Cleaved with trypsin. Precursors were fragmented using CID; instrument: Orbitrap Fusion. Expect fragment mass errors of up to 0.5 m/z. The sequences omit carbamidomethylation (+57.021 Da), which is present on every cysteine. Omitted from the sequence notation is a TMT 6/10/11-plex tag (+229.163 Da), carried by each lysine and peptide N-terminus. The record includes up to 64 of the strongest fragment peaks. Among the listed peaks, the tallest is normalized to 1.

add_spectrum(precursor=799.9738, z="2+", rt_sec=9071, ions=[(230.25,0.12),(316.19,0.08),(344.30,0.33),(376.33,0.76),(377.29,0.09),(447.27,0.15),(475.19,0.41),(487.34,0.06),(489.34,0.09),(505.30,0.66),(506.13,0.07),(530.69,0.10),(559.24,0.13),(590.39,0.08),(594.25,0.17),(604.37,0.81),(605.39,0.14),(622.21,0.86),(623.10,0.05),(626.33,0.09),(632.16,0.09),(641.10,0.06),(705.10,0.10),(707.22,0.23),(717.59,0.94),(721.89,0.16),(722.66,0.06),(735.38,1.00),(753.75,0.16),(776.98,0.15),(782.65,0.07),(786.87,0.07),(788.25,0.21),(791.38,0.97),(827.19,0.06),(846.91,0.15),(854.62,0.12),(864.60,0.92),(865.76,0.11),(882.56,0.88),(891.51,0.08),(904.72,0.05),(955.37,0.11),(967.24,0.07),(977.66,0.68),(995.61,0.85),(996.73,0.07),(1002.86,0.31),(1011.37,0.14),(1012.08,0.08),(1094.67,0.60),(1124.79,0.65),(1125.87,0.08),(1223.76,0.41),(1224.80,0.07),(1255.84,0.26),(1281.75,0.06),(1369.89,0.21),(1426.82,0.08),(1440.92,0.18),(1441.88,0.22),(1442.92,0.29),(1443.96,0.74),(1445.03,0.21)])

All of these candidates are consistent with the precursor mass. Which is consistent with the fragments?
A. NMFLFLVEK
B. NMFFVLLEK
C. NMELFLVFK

A
Ion matches (b and y): 17 for A, 11 for B and 14 for C.

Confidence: 99%
Annotated peaks: 376.33 y1+, 505.30 y2+, 717.59 y4+, 864.60 y5+, 977.66 y6+, 489.34 y6++, 1124.79 y7+, 1255.84 y8+, 344.30 b1+, 475.19 b2+, 735.38 b4+, 882.56 b5+, 995.61 b6+, 1094.67 b7+, 1223.76 b8+, 487.34 y2-H2O+, 316.19 a1+, 447.27 a2+, 594.25 a3+, 604.37 y3+ or b3-H2O+, 791.38 precursor-H2O++, 377.29 y1+ M+1, 506.13 y2+ M+1, 865.76 y5+ M+1, 996.73 b6+ M+1, 1125.87 y7+ M+1, 1224.80 b8+ M+1